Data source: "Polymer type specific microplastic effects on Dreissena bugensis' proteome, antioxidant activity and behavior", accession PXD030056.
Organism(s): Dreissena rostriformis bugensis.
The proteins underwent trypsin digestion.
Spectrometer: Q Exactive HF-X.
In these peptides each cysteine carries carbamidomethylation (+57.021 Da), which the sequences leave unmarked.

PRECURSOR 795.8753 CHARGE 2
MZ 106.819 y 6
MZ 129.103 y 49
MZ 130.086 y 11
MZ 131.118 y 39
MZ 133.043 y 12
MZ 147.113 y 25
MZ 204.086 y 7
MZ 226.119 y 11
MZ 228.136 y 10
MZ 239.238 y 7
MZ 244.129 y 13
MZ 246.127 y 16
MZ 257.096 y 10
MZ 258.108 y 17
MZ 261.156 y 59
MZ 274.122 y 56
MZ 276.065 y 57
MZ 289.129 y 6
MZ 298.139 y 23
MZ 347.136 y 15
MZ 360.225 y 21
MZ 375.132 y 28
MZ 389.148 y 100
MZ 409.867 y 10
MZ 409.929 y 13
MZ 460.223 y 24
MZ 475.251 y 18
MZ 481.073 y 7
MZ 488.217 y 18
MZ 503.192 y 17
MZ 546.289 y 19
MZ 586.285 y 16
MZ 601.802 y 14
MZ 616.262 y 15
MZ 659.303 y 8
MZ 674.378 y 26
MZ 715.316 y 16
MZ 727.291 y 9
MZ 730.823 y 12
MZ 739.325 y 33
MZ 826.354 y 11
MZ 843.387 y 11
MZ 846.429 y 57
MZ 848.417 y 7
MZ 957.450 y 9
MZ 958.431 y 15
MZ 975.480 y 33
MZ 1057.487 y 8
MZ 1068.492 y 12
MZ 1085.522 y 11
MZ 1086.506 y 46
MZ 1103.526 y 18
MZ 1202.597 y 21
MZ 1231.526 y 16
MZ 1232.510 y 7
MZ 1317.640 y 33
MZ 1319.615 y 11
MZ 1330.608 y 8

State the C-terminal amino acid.
It is lysine (K).

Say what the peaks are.
147.113: y1 +K
261.156: y2 +N
360.225: y3 +V
475.251: y4 +D
546.289: y5 +A
674.378: y6 +K
846.429: y8 +GD
975.480: y9 +E
1103.526: y10 +Q
1202.597: y11 +V
601.802: y11 2+
1317.640: y12 +D
739.325: y13 2+ +C
274.122: b2 +IC
389.148: b3 +D
488.217: b4 +V
1231.526: b11
616.262: b11 2+
1330.608: b12 +V
129.103: y1-H2O
130.086: y1-NH3
244.129: y2-NH3
957.450: y9-H2O
1085.522: y10-H2O
1086.506: y10-NH3
730.823: y13-NH3 2+
246.127: a2
460.223: a4
228.136: VQ internal
258.108: QE internal
276.065: CD internal
375.132: CDV internal
503.192: CDVQ internal
133.043: imm. C(cam)

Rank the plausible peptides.
ICDVQEGDKADVNK (99%)